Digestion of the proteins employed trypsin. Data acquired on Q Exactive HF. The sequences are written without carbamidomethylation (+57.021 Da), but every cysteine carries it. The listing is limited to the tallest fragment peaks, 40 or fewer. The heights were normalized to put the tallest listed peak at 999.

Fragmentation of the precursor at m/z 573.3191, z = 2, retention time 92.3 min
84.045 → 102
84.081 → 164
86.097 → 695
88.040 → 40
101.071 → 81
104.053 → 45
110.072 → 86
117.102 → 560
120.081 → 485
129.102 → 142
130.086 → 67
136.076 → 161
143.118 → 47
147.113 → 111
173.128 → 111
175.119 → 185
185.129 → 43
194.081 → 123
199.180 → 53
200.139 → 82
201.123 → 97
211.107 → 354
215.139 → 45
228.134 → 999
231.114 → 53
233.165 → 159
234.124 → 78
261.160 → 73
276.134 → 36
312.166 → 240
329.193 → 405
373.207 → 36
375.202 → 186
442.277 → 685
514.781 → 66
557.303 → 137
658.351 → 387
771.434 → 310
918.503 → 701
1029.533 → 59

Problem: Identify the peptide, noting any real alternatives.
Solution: VQFLTDIPGR
ID confidence: 99%

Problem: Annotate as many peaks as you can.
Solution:
ion	m/z
immonium Q-NH3	84.045
immonium L/I	86.097
immonium D	88.040
immonium Q	101.071
immonium F	120.081
y1+	175.119
a2+	200.139
b2-NH3+	211.107
internal LT	215.139
b2+	228.134
internal FL-CO	233.165
internal FL	261.160
internal QF	276.134
y3-NH3+	312.166
y3+	329.193
b3+	375.202
y4+	442.277
y9-H2O++	514.781
y5+	557.303
y6+	658.351
y7+	771.434
y8+	918.503
y9-NH3+	1029.533

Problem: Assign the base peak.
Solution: m/z 228.134 is assigned as b2+, that is, the first 2 residues (VQ), charge 1+.

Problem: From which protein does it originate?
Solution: Ferredoxin thioredoxin reductase alpha chain domain-containing protein (LOC100305930, C6SX79), residues 127 to 136.